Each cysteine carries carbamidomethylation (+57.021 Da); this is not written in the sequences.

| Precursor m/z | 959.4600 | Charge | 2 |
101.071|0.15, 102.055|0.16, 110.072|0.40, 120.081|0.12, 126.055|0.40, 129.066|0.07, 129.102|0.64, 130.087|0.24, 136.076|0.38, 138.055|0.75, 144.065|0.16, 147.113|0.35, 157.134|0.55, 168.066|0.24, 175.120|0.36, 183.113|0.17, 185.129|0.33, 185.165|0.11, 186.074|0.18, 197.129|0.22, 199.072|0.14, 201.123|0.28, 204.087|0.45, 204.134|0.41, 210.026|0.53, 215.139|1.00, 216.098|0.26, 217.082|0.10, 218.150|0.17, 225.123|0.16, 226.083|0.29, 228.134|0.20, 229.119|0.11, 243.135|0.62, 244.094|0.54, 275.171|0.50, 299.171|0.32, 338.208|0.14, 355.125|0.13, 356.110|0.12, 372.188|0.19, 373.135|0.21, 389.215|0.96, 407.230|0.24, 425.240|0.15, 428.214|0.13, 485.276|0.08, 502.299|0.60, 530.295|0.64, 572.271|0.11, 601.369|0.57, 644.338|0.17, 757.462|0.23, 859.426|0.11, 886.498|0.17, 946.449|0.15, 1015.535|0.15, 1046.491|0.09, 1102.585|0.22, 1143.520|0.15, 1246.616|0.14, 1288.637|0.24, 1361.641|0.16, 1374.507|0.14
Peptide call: AINEEDGSSEEGVVINAGK
Confidence: 0.99
Not ruled out: none
Mods: none; Explained intensity: 40%; Bond coverage: 15 of 18; Source protein: Protein MENT (MENT, Q9BUN1); Protein positions: 99-117; Residues whose order the peaks leave open: A1-I2, G7-S8, G12-V13
Peak identities:
389.215: y4
129.102: y1-H2O
502.299: y5
601.369: y6
157.134: a2
275.171: y3
204.134: y2
147.113: y1
185.129: b2
299.171: b3
130.087: y1-NH3
757.462: y8
1102.585: y11
373.135: int(NEE)
372.188: y4-NH3
886.498: y9
102.055: imm(E)
1361.641: y14
1015.535: y10
1246.616: y13
428.214: b4
355.125: int(NEE-H2O)
485.276: y5-NH3

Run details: Organism: Homo sapiens. MS/MS fragmentation: HCD.